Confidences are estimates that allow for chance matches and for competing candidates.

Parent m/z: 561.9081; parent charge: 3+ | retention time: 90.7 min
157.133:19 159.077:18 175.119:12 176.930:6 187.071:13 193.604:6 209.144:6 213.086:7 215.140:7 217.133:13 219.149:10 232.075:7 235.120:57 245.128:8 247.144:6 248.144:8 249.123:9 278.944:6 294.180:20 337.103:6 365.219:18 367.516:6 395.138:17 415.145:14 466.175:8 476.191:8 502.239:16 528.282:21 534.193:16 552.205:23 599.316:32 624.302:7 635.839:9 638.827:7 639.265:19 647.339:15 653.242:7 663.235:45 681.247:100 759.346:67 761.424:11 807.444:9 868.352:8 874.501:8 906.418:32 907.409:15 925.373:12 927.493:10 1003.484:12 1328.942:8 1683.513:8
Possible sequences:
* HPSDDEPFC[+57.0215]AYAFK [firm, 99%]
Elemental formula: C76H102N18O24S; Calculated monoisotopic mass: 1682.7035 Da; Precursor error: -0.6 ppm; Intensity explained: 63%; Bonds covered: 9 of 13; Protein's organism: Aquifex aeolicus; Precursor neutral mass: 1682.702 Da; Order not fixed by the main ion series: H1-P2, S3-D5, F13-K14
Peaks accounted for:
  217.133 internal PF-CO
  232.075 internal C[+57.0215]A
  235.120 b2
  245.128 internal PF
  294.180 y2
  365.219 y3
  395.138 internal C[+57.0215]AY
  415.145 internal PSDD
  466.175 internal C[+57.0215]AYA
  502.239 y8^2+
  528.282 y4
  534.193 b5-H2O
  552.205 b5
  599.316 y5
  663.235 b6-H2O
  681.247 b6
  759.346 y6
  906.418 y7
  925.373 b8

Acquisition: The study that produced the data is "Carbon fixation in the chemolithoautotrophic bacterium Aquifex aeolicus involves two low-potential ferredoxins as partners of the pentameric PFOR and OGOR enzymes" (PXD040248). Sample species: Aquifex aeolicus. Sample conditions: strain: VF5; material: cells; medium: SME mineral medium with H2/CO2 and thiosulfate; time: late exponential phase; extract: soluble fraction. Digestion: trypsin. Mass spectrometer Q Exactive, fragmentation HCD.